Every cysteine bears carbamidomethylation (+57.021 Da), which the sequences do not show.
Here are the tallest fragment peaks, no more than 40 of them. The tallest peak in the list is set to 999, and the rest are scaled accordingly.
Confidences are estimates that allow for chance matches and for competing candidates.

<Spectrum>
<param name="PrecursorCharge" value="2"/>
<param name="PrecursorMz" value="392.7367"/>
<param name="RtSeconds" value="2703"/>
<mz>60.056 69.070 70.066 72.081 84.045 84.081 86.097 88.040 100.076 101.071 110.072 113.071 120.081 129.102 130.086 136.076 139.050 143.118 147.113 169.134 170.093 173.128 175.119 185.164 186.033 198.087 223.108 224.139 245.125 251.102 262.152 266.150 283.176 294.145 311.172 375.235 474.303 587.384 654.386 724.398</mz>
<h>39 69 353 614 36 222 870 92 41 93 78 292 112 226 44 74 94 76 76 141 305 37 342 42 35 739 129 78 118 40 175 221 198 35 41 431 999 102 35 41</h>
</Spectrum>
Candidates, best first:
- (+26.02)-NGIVLSR [fairly high]
Mods: an acetaldehyde adduct on the N-terminus
Precursor error: -1.8 ppm
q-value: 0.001
Stretches of unproven order: N1-G2
Identified fragments: 72.081 imm. V, 86.097 imm. L/I, 113.071 a1, 170.093 a2, 175.119 y1, 198.087 b2, 245.125 y2-17, 262.152 y2, 283.176 a3, 294.145 b3-17, 311.172 b3, 375.235 y3, 474.303 y4, 587.384 y5

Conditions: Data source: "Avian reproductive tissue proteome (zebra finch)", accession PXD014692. The material is from Taeniopygia guttata. The study characterises the germline-restricted chromosome (GRC) of the zebra finch and tests whether GRC-linked gene paralogs are translated. Testes from seven males and ovaries from two females were analysed by gel-fractionated shotgun proteomics, searching for peptides specific to GRC-linked versus autosomal paralogs. Sample conditions: run type: fraction series; extract: RIPA buffer protein extract, SDS-PAGE in-gel tryptic digest. The digesting enzyme was trypsin. MS instrument: Q Exactive | fragmentation: HCD.